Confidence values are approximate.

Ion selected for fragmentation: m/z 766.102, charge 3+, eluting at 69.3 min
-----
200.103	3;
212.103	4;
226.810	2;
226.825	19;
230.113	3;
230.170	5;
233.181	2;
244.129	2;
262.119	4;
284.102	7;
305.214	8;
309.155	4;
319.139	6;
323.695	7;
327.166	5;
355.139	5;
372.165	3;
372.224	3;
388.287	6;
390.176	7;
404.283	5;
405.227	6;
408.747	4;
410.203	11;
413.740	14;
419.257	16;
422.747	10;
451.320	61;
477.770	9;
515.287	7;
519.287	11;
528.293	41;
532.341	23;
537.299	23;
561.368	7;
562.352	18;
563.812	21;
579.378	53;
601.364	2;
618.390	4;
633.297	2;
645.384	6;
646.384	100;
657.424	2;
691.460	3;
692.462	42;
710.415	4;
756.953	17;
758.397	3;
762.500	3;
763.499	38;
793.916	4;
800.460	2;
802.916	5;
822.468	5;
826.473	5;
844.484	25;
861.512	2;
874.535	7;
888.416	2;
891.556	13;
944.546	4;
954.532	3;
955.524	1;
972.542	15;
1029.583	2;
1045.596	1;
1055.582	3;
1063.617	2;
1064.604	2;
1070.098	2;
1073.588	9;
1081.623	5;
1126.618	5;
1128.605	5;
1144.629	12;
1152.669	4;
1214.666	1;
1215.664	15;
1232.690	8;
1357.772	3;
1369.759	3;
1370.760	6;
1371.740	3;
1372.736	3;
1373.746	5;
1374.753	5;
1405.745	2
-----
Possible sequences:
1) [+304.2071]-NINPTQTAAW[+3.9949]QALQK[+304.2071] - probable, 90%
Chemical formula: C89[13C]14H168N24[15N]4O30
Matched intensity: 62%
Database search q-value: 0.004
Observed mass: 2295.284 Da
Order taken from the database: P4-T5
Assigned peaks:
* 200.103 = int QA
* 212.103 = int NP
* 230.113 = int TQ
* 244.129 = int TAA
* 262.119 = int AW[+3.9949]
* 305.214 = intact tag
* 309.155 = int PTQ-H2O
* 319.139 = int W[+3.9949]Q
* 327.166 = int PTQ
* 390.176 = int AW[+3.9949]Q
* 419.257 = b1
* 451.320 = y1
* 532.341 = b2
* 561.368 = y2-H2O
* 562.352 = y2-NH3
* 579.378 = y2
* 618.390 = a3
* 646.384 = b3
* 692.462 = y3
* 763.499 = y4
* 826.473 = b5-H2O
* 844.484 = b5
* 874.535 = y5-NH3
* 891.556 = y5
* 944.546 = a6
* 954.532 = b6-H2O
* 955.524 = b6-NH3
* 972.542 = b6
* 1045.596 = a7
* 1055.582 = b7-H2O
* 1064.604 = y6-NH3
* 1073.588 = b7
* 1081.623 = y6
* 1126.618 = b8-H2O
* 1144.629 = b8
* 1152.669 = y7
* 1215.664 = b9
* 1405.745 = b10

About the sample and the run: Cleavage enzyme: trypsin. Source instrument: Orbitrap Fusion Lumos.